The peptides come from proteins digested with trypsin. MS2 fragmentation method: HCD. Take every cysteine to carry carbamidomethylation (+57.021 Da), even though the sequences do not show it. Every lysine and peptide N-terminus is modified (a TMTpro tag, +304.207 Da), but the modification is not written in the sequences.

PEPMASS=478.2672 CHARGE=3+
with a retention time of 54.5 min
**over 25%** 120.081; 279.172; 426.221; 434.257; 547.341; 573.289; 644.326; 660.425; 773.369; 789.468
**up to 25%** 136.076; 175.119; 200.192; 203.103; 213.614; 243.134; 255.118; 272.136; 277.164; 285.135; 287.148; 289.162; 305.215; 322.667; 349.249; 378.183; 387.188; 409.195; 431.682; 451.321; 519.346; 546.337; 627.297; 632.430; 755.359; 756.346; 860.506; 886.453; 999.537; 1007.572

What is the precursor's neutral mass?
M = (m/z − 1.00728) × 3 = 1431.780 Da.

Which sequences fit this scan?
ELLEAFHNR
Conf.: confident
Other possibilities: none close

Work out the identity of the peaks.
  120.081 imm. F
  175.119 y1
  213.614 y3^2
  243.134 internal-LE
  272.136 y2-NH3
  285.135 internal-FH
  287.148 y4^2
  289.162 y2
  305.215 tag ion
  322.667 y5^2
  378.183 y6-H2O^2
  387.188 y6^2
  409.195 y3-NH3
  426.221 y3
  434.257 b1
  519.346 a2
  547.341 b2
  573.289 y4
  627.297 y5-NH3
  632.430 a3
  644.326 y5
  660.425 b3
  755.359 y6-H2O
  756.346 y6-NH3
  773.369 y6
  789.468 b4
  860.506 b5
  886.453 y7
  999.537 y8
  1007.572 b6

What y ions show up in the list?
y1, y2, y3, y4, y5, y6, y7 and y8.

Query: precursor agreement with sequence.
Computed m/z 478.2671, giving +0.2 ppm error.